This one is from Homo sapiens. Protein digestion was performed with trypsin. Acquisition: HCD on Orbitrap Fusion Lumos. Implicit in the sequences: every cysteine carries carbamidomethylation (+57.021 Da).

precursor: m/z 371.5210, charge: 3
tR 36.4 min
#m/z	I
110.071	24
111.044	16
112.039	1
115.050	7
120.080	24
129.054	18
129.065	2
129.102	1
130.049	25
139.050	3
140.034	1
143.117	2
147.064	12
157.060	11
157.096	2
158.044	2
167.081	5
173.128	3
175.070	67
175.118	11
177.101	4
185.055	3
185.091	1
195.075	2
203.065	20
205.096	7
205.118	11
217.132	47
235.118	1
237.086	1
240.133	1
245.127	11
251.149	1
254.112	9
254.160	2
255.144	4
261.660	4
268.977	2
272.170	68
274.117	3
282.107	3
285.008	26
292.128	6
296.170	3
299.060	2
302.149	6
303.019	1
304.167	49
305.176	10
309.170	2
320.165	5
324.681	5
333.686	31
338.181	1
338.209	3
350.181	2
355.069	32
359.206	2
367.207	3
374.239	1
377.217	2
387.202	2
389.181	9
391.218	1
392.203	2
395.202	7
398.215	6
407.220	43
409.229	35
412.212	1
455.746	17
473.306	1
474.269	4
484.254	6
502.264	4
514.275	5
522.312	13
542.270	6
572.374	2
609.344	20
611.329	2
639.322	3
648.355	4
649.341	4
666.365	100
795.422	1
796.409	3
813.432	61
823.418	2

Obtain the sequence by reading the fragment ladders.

Precursor m/z = 371.5210, charge = 3+, neutral mass = 1111.541 Da.

y series, read from the C-terminus, starting from water plus a proton (19.018):
y1 175.118: +156.100 = R
y2 272.170: +97.052 = P
y3 409.229: +137.059 = H
y4 522.312: +113.083 = L/I
y5 609.344: +87.032 = S
y6 666.365: +57.021 = G
y7 813.432: +147.067 = F
From the final y ion to the whole peptide (MH+): 299.12 = a gap, not read here

Together the steps give (299.12 Da)FGSLHPR, with each open stretch written as its mass. Read L as L or I.

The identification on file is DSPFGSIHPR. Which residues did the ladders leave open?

299.12 Da is DSP, whose residues add up to 299.112.
Its calculated mass is 1111.541 Da, and the precursor gives 1111.541.

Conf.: firm
Fragment assignments:
175.118 y1+
272.170 y2+
409.229 y3+
205.118 y3++
522.312 y4+
261.660 y4++
609.344 y5+
305.176 y5++
666.365 y6+
333.686 y6++
813.432 y7+
407.220 y7++
455.746 y8++
304.167 y8+++
203.065 b2+
254.160 y2-H2O+
255.144 y2-NH3+
391.218 y3-H2O+
392.203 y3-NH3+
296.170 y5-H2O++
648.355 y6-H2O+
649.341 y6-NH3+
324.681 y6-H2O++
795.422 y7-H2O+
796.409 y7-NH3+
398.215 y7-H2O++
185.055 b2-H2O+
282.107 b3-H2O+
175.070 a2+
157.096 internal SP-CO
167.081 internal SP-H2O
177.101 internal FG-CO
185.091 internal SP
205.096 internal FG
217.132 internal PF-CO
235.118 internal HP
245.127 internal PF
251.149 internal IH
274.117 internal FGS-H2O
292.128 internal FGS
302.149 internal PFG
338.181 internal SIH
389.181 internal SPFG
395.202 internal GSIH
502.264 internal PFGSI
639.322 internal PFGSIH
110.071 immonium H
120.080 immonium F